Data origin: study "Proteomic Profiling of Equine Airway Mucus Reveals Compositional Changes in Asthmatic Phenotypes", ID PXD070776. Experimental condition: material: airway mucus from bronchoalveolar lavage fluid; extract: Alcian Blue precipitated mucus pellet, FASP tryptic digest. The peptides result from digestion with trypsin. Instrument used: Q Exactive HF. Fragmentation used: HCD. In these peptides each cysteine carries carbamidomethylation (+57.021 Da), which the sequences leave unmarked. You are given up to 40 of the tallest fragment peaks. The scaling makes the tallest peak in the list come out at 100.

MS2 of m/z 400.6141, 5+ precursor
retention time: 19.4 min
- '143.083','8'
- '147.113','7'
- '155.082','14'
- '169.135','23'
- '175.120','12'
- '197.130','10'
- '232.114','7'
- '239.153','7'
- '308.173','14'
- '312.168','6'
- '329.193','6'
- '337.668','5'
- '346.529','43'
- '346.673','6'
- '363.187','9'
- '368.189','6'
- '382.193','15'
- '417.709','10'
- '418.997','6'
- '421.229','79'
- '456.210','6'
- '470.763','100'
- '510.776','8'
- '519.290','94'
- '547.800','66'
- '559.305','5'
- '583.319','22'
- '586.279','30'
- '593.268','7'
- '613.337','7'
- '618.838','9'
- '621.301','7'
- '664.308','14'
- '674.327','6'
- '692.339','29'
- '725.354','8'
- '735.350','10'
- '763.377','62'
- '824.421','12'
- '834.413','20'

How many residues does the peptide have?
20 amino acid residues.

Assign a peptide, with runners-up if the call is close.
VAHPN(deam)TAAAAGPVVRPCPGR
Estimated probability: 0.95
Could also be: none found

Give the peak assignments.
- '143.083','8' int AA
- '147.113','7' ?
- '155.082','14' int GP
- '169.135','23' int PV-CO
- '175.120','12' y1
- '197.130','10' int PV
- '232.114','7' ?
- '239.153','7' ?
- '308.173','14' b3
- '312.168','6' y3-NH3
- '329.193','6' y3
- '337.668','5' b7-H2O^2+
- '346.529','43' y9^3+
- '346.673','6' b7^2+
- '363.187','9' ?
- '368.189','6' ?
- '382.193','15' b8^2+
- '417.709','10' b9^2+
- '418.997','6' ?
- '421.229','79' y7^2+
- '456.210','6' int PN(deam)TAA
- '470.763','100' y8^2+
- '510.776','8' y9-NH3^2+
- '519.290','94' y9^2+
- '547.800','66' y10^2+
- '559.305','5' ?
- '583.319','22' y11^2+
- '586.279','30' y5
- '593.268','7' ?
- '613.337','7' ?
- '618.838','9' y12^2+
- '621.301','7' b6
- '664.308','14' ?
- '674.327','6' b7-H2O
- '692.339','29' b7
- '725.354','8' y6-NH3
- '735.350','10' ?
- '763.377','62' b8
- '824.421','12' y7-NH3
- '834.413','20' b9

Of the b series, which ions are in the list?
b3, b6, b7, b8 and b9.

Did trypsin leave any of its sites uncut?
Zero missed sites.

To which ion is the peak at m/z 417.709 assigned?
m/z 417.709 is assigned as b9^2+, that is, the first 9 residues (VAHPNTAAA), charge 2+.